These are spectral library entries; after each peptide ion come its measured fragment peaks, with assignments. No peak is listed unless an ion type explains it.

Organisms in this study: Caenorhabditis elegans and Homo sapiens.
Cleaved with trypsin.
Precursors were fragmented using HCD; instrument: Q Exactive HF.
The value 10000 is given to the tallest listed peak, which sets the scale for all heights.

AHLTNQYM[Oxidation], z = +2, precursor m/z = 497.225
74.060 [687] "immonium T"
84.044 [2600] "immonium Q-NH3"
86.096 [7715] "immonium L/I"
101.071 [1396] "immonium Q"
102.055 [1142] "y1-CH4SO"
110.071 [7510] "immonium H"
136.075 [10000] "immonium Y"
166.051 [8848] "y1"
209.103 [5332] "b2"
265.119 [1213] "y2-CH4SO"
322.187 [2341] "b3"
329.115 [2347] "y2"
423.236 [853] "b4"
537.276 [796] "b5"
665.333 [1034] "b6"
Probability: 99%